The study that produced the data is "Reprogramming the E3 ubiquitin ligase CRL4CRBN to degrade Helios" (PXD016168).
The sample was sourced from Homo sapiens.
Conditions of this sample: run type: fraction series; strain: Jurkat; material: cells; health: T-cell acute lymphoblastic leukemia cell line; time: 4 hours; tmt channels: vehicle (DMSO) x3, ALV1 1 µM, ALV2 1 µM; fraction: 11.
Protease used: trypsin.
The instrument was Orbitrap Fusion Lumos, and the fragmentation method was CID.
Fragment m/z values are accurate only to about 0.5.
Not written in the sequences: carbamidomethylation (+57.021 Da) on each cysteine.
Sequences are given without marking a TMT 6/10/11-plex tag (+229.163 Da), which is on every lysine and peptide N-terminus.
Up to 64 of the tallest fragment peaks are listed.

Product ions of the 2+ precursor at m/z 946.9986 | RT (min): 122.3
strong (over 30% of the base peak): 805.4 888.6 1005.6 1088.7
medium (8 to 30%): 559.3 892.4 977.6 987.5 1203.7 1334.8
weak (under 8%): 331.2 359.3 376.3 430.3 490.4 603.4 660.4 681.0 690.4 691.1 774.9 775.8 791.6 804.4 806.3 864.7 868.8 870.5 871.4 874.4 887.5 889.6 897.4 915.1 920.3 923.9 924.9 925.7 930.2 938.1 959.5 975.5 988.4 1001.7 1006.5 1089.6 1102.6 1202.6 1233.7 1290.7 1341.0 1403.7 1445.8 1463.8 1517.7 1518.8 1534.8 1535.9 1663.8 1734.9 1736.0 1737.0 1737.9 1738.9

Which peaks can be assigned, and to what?
y1 +K: 376.3
y2 +N: 490.4
y3 +L: 603.4
y4 +G: 660.4
y5 +M: 791.6
y6 +P: 888.6
y7 +I: 1001.7
y8 +S: 1088.7
y9 +D: 1203.7
y10 +M: 1334.8
y11 +E: 1463.8
y12 +A: 1534.8
b2 +EA: 430.3
b3 +E: 559.3
b4 +M: 690.4
b5 +D: 805.4
b6 +S: 892.4
b7 +I: 1005.6
b8 +P: 1102.6
b9 +M: 1233.7
b10 +G: 1290.7
b11 +L: 1403.7
b12 +N: 1517.7
y6-18: 870.5
b6-18: 874.4
b7-18: 987.5
a1: 331.2
a7: 977.6
parent-18(2+): 938.1
b5 13C: 806.3
y6-18 13C: 871.4
y6 13C: 889.6
b7-18 13C: 988.4
b7 13C: 1006.5
y8 13C: 1089.6
b12 13C: 1518.8
y12 13C: 1535.9

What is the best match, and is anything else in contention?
{"EAEMDSIPMGLNK": "99%"}

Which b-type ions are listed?
b2, b3, b4, b5, b6, b7, b8, b9, b10, b11 and b12.

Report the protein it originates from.
ATP-dependent RNA helicase DHX8 (DHX8, Q14562), residues 495 to 507.